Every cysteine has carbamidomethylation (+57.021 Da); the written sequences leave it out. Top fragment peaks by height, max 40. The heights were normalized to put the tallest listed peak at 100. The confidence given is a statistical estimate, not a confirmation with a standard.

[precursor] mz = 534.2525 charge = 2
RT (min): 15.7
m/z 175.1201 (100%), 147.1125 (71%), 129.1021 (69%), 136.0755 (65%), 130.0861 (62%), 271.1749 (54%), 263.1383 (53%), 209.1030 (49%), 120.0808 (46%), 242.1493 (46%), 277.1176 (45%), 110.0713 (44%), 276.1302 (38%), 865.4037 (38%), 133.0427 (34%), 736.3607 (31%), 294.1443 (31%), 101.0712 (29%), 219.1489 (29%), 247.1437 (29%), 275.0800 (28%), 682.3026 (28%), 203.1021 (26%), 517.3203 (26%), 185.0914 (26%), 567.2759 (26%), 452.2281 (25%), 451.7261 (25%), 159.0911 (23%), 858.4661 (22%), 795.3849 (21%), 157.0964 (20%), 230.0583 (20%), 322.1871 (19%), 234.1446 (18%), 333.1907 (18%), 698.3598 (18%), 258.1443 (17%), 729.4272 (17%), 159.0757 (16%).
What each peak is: 175.1201 (y1+) | 120.0808 (immonium F) | 865.4037 (y7+) | 736.3607 (y6+) | 203.1021 (b2+) | 185.0914 (b2-H2O+) | 322.1871 (y2+)
Possible identities:
  TTEGEVEFR (confidence 98%)
Molecular formula: C45H70N12O18
Mass error: -2.5 ppm
Bond coverage: 4 of 8
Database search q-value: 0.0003
Precursor neutral mass: 1066.490 Da
Specificity: one end was not made by the enzyme

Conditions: The sample analysed here came from Arabidopsis thaliana. Recorded for this sample: material: anthers; time: flower stage 12-15; genotype: wild type; extract: anti-FLAG immunoprecipitation. Digestion protease: trypsin. Instrument and fragmentation method: LTQ, HCD.